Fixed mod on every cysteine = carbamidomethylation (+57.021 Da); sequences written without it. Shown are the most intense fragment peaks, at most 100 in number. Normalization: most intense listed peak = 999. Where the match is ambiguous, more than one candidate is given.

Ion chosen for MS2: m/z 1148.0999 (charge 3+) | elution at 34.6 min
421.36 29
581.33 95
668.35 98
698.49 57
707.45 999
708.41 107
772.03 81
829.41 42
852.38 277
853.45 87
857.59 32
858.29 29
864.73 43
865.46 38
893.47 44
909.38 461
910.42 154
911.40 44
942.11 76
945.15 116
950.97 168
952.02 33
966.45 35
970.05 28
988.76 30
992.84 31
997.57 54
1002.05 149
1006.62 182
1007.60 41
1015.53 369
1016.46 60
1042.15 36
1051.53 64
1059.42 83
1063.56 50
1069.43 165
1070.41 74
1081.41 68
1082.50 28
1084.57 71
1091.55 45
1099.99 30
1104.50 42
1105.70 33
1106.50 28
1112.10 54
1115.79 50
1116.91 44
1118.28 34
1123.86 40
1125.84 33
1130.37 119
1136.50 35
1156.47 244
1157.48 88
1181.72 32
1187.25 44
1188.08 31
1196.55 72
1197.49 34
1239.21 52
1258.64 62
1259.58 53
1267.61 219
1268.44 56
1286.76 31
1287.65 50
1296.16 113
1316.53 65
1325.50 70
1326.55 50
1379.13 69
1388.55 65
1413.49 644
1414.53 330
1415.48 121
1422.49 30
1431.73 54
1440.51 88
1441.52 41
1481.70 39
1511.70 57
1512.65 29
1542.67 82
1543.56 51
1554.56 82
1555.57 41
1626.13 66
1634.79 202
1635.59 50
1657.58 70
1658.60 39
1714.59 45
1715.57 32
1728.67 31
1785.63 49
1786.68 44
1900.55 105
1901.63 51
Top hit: GLFYHCSTDDEDNCADEPCSCGPSSCFVR (99%)
Theoretical neutral mass: 3441.2737 Da | Backbone bonds with an ion: 20 of 28 | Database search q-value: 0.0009
Interpreted peaks: 421.36 [y3]; 581.33 [y4]; 668.35 [y5]; 852.38 [y7]; 909.38 [y8]; 1069.43 [y9]; 1156.47 [y10]; 1316.53 [y11]; 1413.49 [y12]; 707.45 [y12(2+)]; 1542.67 [y13]; 772.03 [y13(2+)]; 1657.58 [y14]; 829.41 [y14(2+)]; 1728.67 [y15]; 864.73 [y15(2+)]; 945.15 [y16(2+)]; 1002.05 [y17(2+)]; 1059.42 [y18(2+)]; 1123.86 [y19(2+)]; 1481.70 [y25(2+)]; 966.45 [b8]; 1081.41 [b9]; 1196.55 [b10]; 1325.50 [b11]; 1440.51 [b12]; 1554.56 [b13]; 1714.59 [b14]; 1785.63 [b15]; 893.47 [b15(2+)]; 1900.55 [b16]; 950.97 [b16(2+)]; 1015.53 [b17(2+)]; 1267.61 [b21(2+)]; 1296.16 [b22(2+)]; 1511.70 [b26(2+)]; 1634.79 [b28(2+)]; 1006.62 [b17-H2O(2+)]; 853.45 [y7+i]; 910.42 [y8+i]; 1070.41 [y9+i]; 1082.50 [b9+i]; 1157.48 [y10+i]; 1197.49 [b10+i]; 1326.55 [b11+i]; 1414.53 [y12+i]; 1441.52 [b12+i]; 1543.56 [y13+i]; 1555.57 [b13+i]; 1658.60 [y14+i]; 1715.57 [b14+i]; 1786.68 [b15+i]; 1901.63 [b16+i]

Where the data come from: The sample: run type: standard; material: synthetic tryptic peptide pool. For these measurements the instrument was Orbitrap Fusion ETD and fragmentation was done by CID. MS2 resolution: low (0.5 m/z tolerance). Origin: chemical peptide synthesis.